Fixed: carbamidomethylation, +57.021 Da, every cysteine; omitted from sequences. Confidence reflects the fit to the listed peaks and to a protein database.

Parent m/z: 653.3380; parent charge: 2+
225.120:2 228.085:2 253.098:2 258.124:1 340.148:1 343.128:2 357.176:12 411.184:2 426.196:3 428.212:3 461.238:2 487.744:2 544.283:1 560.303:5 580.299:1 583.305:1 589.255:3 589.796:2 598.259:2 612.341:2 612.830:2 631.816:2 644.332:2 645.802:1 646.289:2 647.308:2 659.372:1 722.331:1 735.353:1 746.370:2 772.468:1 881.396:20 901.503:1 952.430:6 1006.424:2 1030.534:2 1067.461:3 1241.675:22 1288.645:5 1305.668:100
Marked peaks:
| m/z | ion |
|---|---|
| 461.238 | y4 |
| 560.303 | y5 +V |
| 659.372 | y6 +V |
| 772.468 | y7 +L |
| 901.503 | y8 +E |
| 1030.534 | y9 +E |
| 647.308 | b5 |
| 746.370 | b6 +V |
| 487.744 | b8 2+ +VE |
| 258.124 | b2-H2O |
| 583.305 | b5-CH4SO |
| 644.332 | precursor-H2O 2+ |
| 1305.668 | precursor |
Candidate: KM[+15.9949]EELVVENAK
How sure: 0.90
Chemical formula: C55H96N14O20S
Calculated monoisotopic mass: 1304.6646 Da
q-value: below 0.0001
Residues the ladder does not order: K1-M2, N9-K11

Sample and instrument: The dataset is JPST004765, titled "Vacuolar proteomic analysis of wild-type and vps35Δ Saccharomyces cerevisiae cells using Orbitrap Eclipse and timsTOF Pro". The sample originates from Saccharomyces cerevisiae. Sample details: strain: BY4741; material: isolated vacuoles; genotype: wild type; time: stationary phase. Digestion protease: trypsin.